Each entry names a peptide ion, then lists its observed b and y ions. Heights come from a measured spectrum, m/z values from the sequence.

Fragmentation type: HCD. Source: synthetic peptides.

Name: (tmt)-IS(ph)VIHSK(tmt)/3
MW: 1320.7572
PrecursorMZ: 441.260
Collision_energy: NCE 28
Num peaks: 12
300.687 70 y3++
343.254 3 b1+
357.229 3 y4++
376.276 19 y1+
406.763 4 y5++
430.236 6 b5++
463.308 100 y2+
473.752 1 b6++
510.253 3 b2+
600.367 21 y3+
609.321 3 b3+
722.405 10 b4+

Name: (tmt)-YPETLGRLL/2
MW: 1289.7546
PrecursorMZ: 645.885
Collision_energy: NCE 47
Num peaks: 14
132.102 5 y1+
245.186 13 y2+
393.234 100 b1+
401.287 7 y3+
458.309 13 y4+
490.286 4 b2+
523.795 4 b7++
571.393 11 y5+
619.329 47 b3+
720.377 33 b4+
801.483 6 y7+
833.461 6 b5+
890.482 6 b6+
898.536 35 y8+

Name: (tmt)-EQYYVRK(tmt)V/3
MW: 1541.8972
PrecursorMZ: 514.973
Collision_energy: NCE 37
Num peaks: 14
118.086 4 y1+
316.226 6 y3++
359.213 31 b1+
365.760 7 y4++
447.292 8 y5++
475.344 64 y2+
487.271 99 b2+
528.824 10 y6++
534.787 25 b6++
592.853 51 y7++
650.335 100 b3+
813.398 45 b4+
912.466 10 b5+
1068.568 4 b6+

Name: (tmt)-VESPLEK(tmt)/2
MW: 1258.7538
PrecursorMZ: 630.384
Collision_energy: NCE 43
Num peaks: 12
329.239 100 b1+
376.276 91 y1+
458.281 78 b2+
505.318 30 y2+
545.313 38 b3+
618.402 8 y3+
642.366 3 b4+
715.455 30 y4+
755.450 6 b5+
802.487 11 y5+
884.493 5 b6+
931.530 6 y6+

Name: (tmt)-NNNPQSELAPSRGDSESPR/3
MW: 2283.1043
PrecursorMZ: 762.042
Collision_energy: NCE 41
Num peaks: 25
175.119 36 y1+
272.172 26 y2+
344.213 30 b1+
359.204 50 y3+
458.256 40 b2+
488.246 4 y4+
572.299 100 b3+
575.278 79 y5+
579.779 9 y11++
636.321 22 y12++
669.352 5 b4+
690.305 4 y6+
700.842 6 y13++
744.358 5 y14++
747.327 22 y7+
797.410 13 b5+
855.424 15 b14++
856.914 22 y16++
884.442 11 b6+
898.940 4 b15++
913.935 4 y17++
963.461 8 b16++
1013.485 22 b7+
1126.569 8 b8+
1197.606 6 b9+

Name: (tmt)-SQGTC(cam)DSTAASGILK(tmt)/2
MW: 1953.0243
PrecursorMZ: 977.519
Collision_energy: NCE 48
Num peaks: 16
317.202 100 b1+
376.276 92 y1+
445.261 58 b2+
489.360 42 y2+
502.282 43 b3+
602.444 5 y3+
603.330 30 b4+
659.465 9 y4+
746.497 7 y5+
763.361 11 b5+
817.534 3 y6+
878.388 48 b6+
888.572 5 y7+
965.420 15 b7+
1066.467 7 b8+
1137.504 6 b9+

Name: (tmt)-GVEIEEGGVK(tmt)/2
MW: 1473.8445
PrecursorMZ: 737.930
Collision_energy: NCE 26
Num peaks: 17
287.192 29 b1+
376.276 95 y1+
386.260 61 b2+
475.344 13 y2+
515.303 100 b3+
532.366 23 y3+
589.387 96 y4+
628.387 51 b4+
718.430 64 y5+
757.429 61 b5+
847.472 54 y6+
886.472 66 b6+
943.493 17 b7+
960.556 52 y7+
1000.515 23 b8+
1089.599 39 y8+
1099.583 44 b9+